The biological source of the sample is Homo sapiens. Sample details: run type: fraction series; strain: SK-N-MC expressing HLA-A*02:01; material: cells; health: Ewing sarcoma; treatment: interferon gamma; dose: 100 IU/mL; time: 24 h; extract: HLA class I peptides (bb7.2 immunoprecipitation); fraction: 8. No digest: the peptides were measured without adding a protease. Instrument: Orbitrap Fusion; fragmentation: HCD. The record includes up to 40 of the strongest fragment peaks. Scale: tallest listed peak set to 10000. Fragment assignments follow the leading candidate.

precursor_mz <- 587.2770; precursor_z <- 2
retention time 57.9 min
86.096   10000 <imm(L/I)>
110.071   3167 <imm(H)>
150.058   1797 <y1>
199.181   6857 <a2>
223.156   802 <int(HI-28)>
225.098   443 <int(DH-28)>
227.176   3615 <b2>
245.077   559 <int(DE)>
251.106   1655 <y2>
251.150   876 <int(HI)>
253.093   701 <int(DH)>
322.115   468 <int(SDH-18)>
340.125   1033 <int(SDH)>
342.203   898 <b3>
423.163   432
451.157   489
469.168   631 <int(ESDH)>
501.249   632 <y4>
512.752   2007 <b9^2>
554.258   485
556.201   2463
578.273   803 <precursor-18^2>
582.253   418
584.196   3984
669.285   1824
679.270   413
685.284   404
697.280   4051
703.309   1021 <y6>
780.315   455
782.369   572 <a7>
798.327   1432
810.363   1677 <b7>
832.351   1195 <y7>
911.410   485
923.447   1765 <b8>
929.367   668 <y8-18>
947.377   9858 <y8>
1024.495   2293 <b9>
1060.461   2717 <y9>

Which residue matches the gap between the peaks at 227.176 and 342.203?
The spacing comes out at 115.027. That corresponds to aspartate (D), residue mass 115.027.

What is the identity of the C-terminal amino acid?
M (methionine).

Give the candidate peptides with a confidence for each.
ILDESDHITM, probability 99%

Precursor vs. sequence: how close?
By calculation the m/z is 587.2764, which means an error of +0.9 ppm.

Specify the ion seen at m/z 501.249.
The peak at m/z 501.249 comes from y4, that is, the last 4 residues (HITM), charge 1+.

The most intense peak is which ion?
The peak at m/z 86.096 is the ion imm(L/I), which here means the immonium ion of leucine or isoleucine.